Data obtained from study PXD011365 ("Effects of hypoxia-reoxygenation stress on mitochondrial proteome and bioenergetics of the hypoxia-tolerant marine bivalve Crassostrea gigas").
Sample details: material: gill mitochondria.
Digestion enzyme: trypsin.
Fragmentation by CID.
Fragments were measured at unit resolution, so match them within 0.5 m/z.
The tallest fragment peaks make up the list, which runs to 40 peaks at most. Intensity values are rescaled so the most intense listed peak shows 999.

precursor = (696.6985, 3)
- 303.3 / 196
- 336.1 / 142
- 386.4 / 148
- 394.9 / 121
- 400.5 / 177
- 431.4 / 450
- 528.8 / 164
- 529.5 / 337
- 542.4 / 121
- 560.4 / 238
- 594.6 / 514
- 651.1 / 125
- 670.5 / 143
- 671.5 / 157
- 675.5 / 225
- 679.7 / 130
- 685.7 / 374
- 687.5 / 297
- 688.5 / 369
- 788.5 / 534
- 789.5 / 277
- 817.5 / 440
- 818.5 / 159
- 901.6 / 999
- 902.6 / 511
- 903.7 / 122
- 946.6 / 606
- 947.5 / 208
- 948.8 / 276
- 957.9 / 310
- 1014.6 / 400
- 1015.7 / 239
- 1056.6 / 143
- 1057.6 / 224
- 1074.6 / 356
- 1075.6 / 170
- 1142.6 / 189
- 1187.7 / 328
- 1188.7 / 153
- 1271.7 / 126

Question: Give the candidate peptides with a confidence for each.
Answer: {"FRENQLILQEEQEKQR": 0.99}

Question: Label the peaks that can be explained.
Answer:
  303.3 y2+
  394.9 b6++
  431.4 y3+
  528.8 y8-H2O++
  542.4 y4-H2O+
  560.4 y4+
  594.6 y9++
  651.1 y10++
  670.5 y5-H2O+
  671.5 y5-NH3+
  675.5 b5+
  688.5 y5+
  788.5 b6+
  789.5 b6+ iso1
  817.5 y6+
  818.5 y6+ iso1
  901.6 b7+
  902.6 b7+ iso1
  946.6 y7+
  947.5 y7+ iso1
  948.8 b15-H2O++
  957.9 b15++
  1014.6 b8+
  1015.7 b8+ iso1
  1056.6 y8-H2O+
  1074.6 y8+
  1075.6 y8+ iso1
  1142.6 b9+
  1187.7 y9+
  1188.7 y9+ iso1
  1271.7 b10+

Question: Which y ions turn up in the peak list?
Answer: y2, y3, y4, y5, y6, y7, y8, y9 and y10.

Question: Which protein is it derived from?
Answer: Mitochondrial import inner membrane translocase subunit TIM50 (A0A8W8HPD4), residues 556 to 571 (shared; other genes: 2).

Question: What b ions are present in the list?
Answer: b5, b6, b7, b8, b9, b10 and b15.

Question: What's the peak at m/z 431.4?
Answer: The peak at m/z 431.4 comes from y3+, that is, the last 3 residues (KQR), charge 1+.